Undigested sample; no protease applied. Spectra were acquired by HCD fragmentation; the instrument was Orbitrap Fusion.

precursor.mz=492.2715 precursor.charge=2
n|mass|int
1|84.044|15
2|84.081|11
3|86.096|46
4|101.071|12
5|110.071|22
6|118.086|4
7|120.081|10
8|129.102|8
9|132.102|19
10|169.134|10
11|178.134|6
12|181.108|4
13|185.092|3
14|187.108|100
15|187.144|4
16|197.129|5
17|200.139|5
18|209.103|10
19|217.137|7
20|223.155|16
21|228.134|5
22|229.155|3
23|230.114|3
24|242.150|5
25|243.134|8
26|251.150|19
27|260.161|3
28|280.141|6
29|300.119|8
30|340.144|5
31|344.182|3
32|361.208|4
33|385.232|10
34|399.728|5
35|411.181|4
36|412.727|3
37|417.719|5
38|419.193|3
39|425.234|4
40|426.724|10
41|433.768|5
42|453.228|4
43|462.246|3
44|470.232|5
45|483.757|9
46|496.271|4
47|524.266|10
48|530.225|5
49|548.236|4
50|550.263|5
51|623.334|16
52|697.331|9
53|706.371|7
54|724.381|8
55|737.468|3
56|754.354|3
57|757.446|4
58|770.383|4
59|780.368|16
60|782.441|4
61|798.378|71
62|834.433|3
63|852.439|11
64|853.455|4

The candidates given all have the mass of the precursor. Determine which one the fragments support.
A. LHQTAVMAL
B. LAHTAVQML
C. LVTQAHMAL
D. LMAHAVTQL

D - LMAHAVTQL. b and y ions with a match: 4 for A, 4 for B, 3 for C and 9 for D.

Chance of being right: 0.98
Annotated peaks: 84.044 immonium Q-NH3, 86.096 immonium L/I, 101.071 immonium Q, 110.071 immonium H, 132.102 y1, 217.137 a2, 242.150 y2-H2O, 243.134 y2-NH3, 260.161 y2, 280.141 int(AHA), 340.144 int(MAH), 344.182 y3-NH3, 361.208 y3, 411.181 int(MAHA), 417.719 b8-H2O^2, 425.234 a4, 426.724 b8^2, 453.228 b4, 483.757 precursor-NH3^2, 496.271 a5, 524.266 b5, 623.334 b6, 706.371 b7-H2O, 724.381 b7, 834.433 b8-H2O, 852.439 b8